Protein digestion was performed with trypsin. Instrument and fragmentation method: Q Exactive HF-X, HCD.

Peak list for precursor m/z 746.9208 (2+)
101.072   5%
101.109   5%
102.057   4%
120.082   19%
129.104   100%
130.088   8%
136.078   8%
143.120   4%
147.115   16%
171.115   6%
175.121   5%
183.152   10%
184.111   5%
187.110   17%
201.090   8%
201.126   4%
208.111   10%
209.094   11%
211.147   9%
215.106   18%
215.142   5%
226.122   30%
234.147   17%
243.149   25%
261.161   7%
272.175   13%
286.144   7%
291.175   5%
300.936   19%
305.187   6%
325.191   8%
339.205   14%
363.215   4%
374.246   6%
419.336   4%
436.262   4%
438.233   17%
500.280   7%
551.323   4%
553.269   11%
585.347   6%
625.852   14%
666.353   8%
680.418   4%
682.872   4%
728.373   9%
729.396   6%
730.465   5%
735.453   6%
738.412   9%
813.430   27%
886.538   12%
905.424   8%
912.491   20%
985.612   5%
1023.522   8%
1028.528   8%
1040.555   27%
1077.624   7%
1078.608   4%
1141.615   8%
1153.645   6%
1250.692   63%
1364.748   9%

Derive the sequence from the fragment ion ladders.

Precursor: m/z 746.9208; charge: 2+; neutral mass: 1491.827 Da.

y ions in order from the C-terminus, measured from water plus a proton (19.018):
y1 147.115: +128.097 = K
y2 234.147: +87.032 = S
y4 438.233: +204.086 = a mass that would fit F + G
y5 553.269: +115.036 = D
y6 666.353: +113.084 = L/I
y7 813.430: +147.077 = F
y8 912.491: +99.061 = V
y9 1040.555: +128.064 = Q
y10 1153.645: +113.090 = L/I
y11 1250.692: +97.047 = P
y12 1364.748: +114.056 = N
What remains between the final y ion and the whole peptide (MH+)? 128.09 = K

Take a proton (1.007) as the start and read the b series from the N-terminus:
b2 243.149: +242.142 = a mass that would fit E + L/I, or K + N
b ion 680.418: +437.269 = a gap, not read here

These singly charged ions give only part of the sequence: KNPLQVFLD<204.086>SK. Each L may be isoleucine.

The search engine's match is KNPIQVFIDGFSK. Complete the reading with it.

204.086 Da is GF, whose residues add up to 204.090.
Its calculated mass is 1491.809 Da, and the precursor gives 1491.827.

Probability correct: 99%
Interpreted peaks: 101.07 [imm Q] | 101.11 [a1] | 120.08 [imm F] | 129.10 [y1-H2O] | 130.09 [y1-NH3] | 147.12 [y1] | 183.15 [internal PI-CO] | 211.15 [internal PI] | 226.12 [b2-NH3] | 234.15 [y2] | 243.15 [b2] | 261.16 [internal FI] | 286.14 [internal IDG] | 325.19 [internal NPI] | 339.21 [internal PIQ] | 436.26 [b4-NH3] | 438.23 [y4] | 553.27 [y5] | 585.35 [internal PIQVF] | 625.85 [y11(2+)] | 666.35 [y6] | 680.42 [b6] | 682.87 [y12(2+)] | 738.41 [precursor-NH3(2+)] | 813.43 [y7] | 912.49 [y8] | 1023.52 [y9-NH3] | 1040.56 [y9] | 1153.65 [y10] | 1250.69 [y11] | 1364.75 [y12]